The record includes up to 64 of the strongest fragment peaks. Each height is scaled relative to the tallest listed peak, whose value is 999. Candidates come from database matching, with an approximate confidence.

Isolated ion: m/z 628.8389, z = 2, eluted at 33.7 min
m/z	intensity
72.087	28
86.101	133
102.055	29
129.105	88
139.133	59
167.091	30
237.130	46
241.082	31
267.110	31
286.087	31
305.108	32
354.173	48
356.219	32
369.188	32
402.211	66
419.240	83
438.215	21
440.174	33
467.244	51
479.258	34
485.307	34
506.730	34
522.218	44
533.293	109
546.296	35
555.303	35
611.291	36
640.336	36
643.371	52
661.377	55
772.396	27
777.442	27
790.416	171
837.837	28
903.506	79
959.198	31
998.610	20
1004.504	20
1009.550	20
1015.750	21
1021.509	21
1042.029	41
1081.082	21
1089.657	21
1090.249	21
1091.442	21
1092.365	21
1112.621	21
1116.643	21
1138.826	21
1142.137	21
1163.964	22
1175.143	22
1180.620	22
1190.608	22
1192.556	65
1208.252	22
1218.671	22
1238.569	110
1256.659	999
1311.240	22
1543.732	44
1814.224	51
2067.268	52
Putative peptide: [-17.0265]-QEILEKNPRF
ID confidence: high
Formula: C57H89N15O17
Calculated monoisotopic mass: 1255.6561 Da
Explained intensity: 46%
Protein: YEATS domain-containing protein 2 (YEATS2, Q9ULM3)
Position in protein: 1206-1215
Observed mass: 1255.663 Da
Ions assigned:
- y3, 419.240
- y5, 661.377
- y6, 790.416
- y7, 903.506
- b2, 241.082
- b4, 467.244
- b9^2, 546.296
- y3-NH3, 402.211
- precursor, 1256.659
- int EIL, 356.219
- E immonium, 102.055

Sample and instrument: Taxonomy: Homo sapiens. Conditions of this sample: strain: LCL 721.220; material: B-lymphoblast cell line; genotype: HLA-B*44:05 with tapasin; extract: MHC class I immunoaffinity purified peptides, acid eluted; fraction: 4. The experiment did not involve protease digestion of the sample. MS instrument: TripleTOF 5600.